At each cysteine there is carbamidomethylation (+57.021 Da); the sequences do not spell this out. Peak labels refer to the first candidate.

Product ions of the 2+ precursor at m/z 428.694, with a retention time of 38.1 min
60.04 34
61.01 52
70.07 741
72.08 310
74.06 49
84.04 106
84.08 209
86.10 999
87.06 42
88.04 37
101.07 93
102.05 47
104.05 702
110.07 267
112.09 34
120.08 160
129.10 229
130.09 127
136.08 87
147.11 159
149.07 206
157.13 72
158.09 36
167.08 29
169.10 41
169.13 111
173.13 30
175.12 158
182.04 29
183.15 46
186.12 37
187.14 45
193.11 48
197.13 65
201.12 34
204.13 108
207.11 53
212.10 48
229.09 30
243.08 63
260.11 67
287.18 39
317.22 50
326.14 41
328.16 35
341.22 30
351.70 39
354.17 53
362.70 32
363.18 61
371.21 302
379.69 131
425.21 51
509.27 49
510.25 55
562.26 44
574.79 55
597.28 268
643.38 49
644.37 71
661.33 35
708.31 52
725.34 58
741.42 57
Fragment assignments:
60.04 immonium S
84.04 immonium Q-NH3
101.07 immonium Q
104.05 immonium M
112.09 immonium R-NH3
120.08 immonium F
158.09 y1-NH3
175.12 y1
243.08 b2-NH3
260.11 b2
354.17 y6-H2O++
363.18 y3
510.25 y4
597.28 y5
708.31 y6-NH3
725.34 y6
Plausible peptides:
#1 MQSFGMR, 0.99
PTMs: none; Formula: C35H57N11O10S2; Calculated monoisotopic mass: 855.3731 Da; Bonds covered: 5 of 6; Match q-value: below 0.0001; Measured neutral mass: 855.373 Da; Residues the ladder does not order: G5-M6

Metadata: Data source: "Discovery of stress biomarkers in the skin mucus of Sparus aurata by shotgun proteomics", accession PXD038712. Material from Sparus aurata was analysed. Sample conditions: material: skin mucus; treatment: hypoxia. Proteins were subjected to digestion with trypsin. The instrument in this experiment was Q Exactive.